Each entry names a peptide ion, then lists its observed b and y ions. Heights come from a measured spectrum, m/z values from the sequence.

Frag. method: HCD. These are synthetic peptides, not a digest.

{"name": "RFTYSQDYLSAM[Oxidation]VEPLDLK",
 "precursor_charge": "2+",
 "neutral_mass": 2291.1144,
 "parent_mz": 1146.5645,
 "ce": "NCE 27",
 "ms2": [[147.113, 0.14, "y1"], [260.197, 0.78, "y2"], [375.224, 0.29, "y3"], [585.361, 1.00, "y5"], [714.403, 0.11, "y6"], [898.405, 0.44, "b7"], [1016.970, 0.15, "b17^2"], [1061.469, 0.11, "b8"], [1174.553, 0.33, "b9"], [1261.585, 0.13, "b10"], [1332.622, 0.22, "b11"], [1394.724, 0.11, "y12"], [1578.726, 0.12, "b13"], [1707.768, 0.62, "b14"]]}

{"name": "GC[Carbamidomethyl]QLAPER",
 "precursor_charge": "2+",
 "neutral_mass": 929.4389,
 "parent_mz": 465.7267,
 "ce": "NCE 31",
 "ms2": [[175.119, 0.26, "y1"], [218.059, 0.43, "b2"], [236.629, 0.02, "y4^2"], [304.162, 0.03, "y2"], [346.118, 0.24, "b3"], [401.214, 0.77, "y3"], [437.216, 0.03, "y7^2"], [459.202, 0.06, "b4"], [472.251, 0.99, "y4"], [530.239, 0.02, "b5"], [585.336, 0.94, "y5"], [713.394, 1.00, "y6"]]}

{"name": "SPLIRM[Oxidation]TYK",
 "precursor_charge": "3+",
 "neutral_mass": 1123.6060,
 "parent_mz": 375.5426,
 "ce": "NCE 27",
 "ms2": [[147.113, 0.18, "y1"], [185.092, 0.19, "b2"], [284.184, 0.01, "b5^2"], [298.176, 0.03, "b3"], [310.176, 0.06, "y2"], [357.684, 0.06, "y5^2"], [408.226, 0.01, "b7^2"], [411.224, 0.01, "y3"], [414.226, 0.40, "y6^2"], [470.768, 1.00, "y7^2"], [489.758, 0.01, "b8^2"], [519.294, 0.56, "y8^2"], [558.259, 0.01, "y4"], [567.361, 0.02, "b5"], [714.360, 0.03, "y5"], [815.444, 0.01, "b7"], [940.528, 0.01, "y7"]]}